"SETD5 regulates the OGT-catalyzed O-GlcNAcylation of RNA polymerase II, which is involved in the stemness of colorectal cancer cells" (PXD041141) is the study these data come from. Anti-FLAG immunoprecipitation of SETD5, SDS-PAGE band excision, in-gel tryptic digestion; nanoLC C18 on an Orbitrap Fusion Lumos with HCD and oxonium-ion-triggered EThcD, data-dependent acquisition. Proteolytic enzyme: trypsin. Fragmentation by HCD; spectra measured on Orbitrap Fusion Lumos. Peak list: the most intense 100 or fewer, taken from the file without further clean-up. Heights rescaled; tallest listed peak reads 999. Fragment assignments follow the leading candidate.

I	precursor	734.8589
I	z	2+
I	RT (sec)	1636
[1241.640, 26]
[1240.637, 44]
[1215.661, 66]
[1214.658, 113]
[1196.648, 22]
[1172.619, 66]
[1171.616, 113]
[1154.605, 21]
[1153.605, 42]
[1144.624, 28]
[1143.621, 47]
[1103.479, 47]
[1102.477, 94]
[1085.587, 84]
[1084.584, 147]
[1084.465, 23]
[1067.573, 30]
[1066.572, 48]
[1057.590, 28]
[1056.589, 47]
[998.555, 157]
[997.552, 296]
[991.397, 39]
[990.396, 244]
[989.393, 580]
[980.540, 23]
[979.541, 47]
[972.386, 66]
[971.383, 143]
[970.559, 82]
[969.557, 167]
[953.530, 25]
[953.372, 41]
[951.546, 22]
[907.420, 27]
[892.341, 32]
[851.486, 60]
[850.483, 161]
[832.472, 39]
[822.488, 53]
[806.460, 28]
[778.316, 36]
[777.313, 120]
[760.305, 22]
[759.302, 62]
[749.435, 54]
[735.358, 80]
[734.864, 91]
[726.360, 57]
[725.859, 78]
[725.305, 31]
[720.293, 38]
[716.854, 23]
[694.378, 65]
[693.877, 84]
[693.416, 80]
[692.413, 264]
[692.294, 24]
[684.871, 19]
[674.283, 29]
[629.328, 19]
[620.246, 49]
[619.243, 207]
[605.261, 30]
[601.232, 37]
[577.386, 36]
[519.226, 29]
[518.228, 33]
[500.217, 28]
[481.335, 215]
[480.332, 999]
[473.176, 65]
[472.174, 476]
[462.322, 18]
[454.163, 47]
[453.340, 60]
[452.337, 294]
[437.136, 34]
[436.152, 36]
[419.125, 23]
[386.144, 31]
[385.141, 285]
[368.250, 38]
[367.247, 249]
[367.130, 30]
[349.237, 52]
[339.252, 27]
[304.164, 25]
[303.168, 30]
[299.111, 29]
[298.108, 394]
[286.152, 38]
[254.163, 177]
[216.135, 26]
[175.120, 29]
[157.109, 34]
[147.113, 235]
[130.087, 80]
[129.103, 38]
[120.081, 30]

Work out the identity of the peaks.
147.113 = y(1), 298.108 = y(2), 385.141 = y(3), 472.174 = y(4), 619.243 = y(5), 720.293 = y(6), 777.313 = y(7), 892.341 = y(8), 989.393 = y(9), 1102.477 = y(10), 254.163 = b(2), 367.247 = b(3), 480.332 = b(4), 577.386 = b(5), 692.413 = b(6), 749.435 = b(7), 850.483 = b(8), 997.552 = b(9), 1084.584 = b(10), 1171.616 = b(11), 129.103 = y(1)-H2O, 130.087 = y(1)-NH3, 367.130 = y(3)-H2O, 454.163 = y(4)-H2O, 601.232 = y(5)-H2O, 759.302 = y(7)-H2O, 971.383 = y(9)-H2O, 1084.465 = y(10)-H2O, 349.237 = b(3)-H2O, 462.322 = b(4)-H2O, 832.472 = b(8)-H2O, 979.541 = b(9)-H2O, 1066.572 = b(10)-H2O, 1153.605 = b(11)-H2O, 339.252 = a(3), 452.337 = a(4), 822.488 = a(8), 969.557 = a(9), 1056.589 = a(10), 1143.621 = a(11), 725.859 = precursor-H2O++, 734.864 = precursor++, 518.228 = int. PDGTF, 605.261 = int. PDGTFS, 120.081 = imm. F, 299.111 = y(2) isotope, 368.250 = b(3) isotope, 386.144 = y(3) isotope, 453.340 = a(4) isotope, 473.176 = y(4) isotope, 481.335 = b(4) isotope, 620.246 = y(5) isotope, 693.416 = b(6) isotope, 726.360 = precursor-H2O++ isotope, 760.305 = y(7)-H2O isotope, 778.316 = y(7) isotope, 851.486 = b(8) isotope, 970.559 = a(9) isotope, 972.386 = y(9)-H2O isotope, 980.540 = b(9)-H2O isotope, 990.396 = y(9) isotope, 991.397 = y(9) 2nd isotope, 998.555 = b(9) isotope, 1057.590 = a(10) isotope, 1067.573 = b(10)-H2O isotope, 1085.587 = b(10) isotope, 1103.479 = y(10) isotope, 1144.624 = a(11) isotope, 1154.605 = b(11)-H2O isotope, 1172.619 = b(11) isotope

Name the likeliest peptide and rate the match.
RPLLPDGTFSSC(+47.98)K
Reliability: high, 90%

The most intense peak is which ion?
The peak at m/z 480.332 is assigned to b(4), which represents the first 4 residues (RPLL), charge 1+.

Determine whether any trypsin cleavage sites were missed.
No missed sites.